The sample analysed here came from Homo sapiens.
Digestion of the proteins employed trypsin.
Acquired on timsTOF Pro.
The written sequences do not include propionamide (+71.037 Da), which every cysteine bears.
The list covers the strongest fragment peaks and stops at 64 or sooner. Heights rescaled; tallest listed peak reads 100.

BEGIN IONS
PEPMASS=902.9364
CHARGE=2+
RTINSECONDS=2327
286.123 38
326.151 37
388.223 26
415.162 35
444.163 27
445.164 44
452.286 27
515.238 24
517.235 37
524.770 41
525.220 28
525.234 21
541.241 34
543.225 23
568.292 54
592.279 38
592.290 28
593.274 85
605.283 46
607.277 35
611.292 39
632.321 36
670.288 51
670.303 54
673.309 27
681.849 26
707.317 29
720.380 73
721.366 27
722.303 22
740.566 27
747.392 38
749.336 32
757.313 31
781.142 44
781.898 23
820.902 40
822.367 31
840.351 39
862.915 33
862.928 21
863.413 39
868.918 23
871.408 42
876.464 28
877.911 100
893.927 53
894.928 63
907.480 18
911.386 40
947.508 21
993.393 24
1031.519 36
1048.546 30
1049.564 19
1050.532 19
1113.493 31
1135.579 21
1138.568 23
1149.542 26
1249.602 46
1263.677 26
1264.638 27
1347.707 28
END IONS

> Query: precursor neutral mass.
The value is 1803.858 Da, the product of (m/z − 1.00728) and 2.

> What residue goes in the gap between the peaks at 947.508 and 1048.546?
The gap is 101.038, which matches threonine (T), residue mass 101.048.

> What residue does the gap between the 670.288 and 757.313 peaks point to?
Delta = 87.025; match: serine (S) (residue mass 87.032).

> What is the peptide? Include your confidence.
* (-17.03)-QMAEVQSTAGVKPSCSK 0.99

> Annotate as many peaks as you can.
y6 (720.380), y11(2+) (568.292), parent-H2O(2+) (893.927), b6 (670.288), y10(2+) (524.770), b9-H2O (911.386), b8-H2O (840.351), a3 (286.123), y5 (592.279), y12(2+) (632.321), y10-NH3 (1031.519), b7 (757.313), y10 (1048.546), y8 (876.464), y13(2+) (681.849), y15(2+) (781.898), y11 (1135.579), y9 (947.508)

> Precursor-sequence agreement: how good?
Compared with the calculated m/z (902.9320), the error amounts to +4.8 ppm.

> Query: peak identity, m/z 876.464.
Assignment for m/z 876.464: y8, i.e. the last 8 residues (GVKPSCSK), charge 1+.

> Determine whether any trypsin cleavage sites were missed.
Zero missed sites.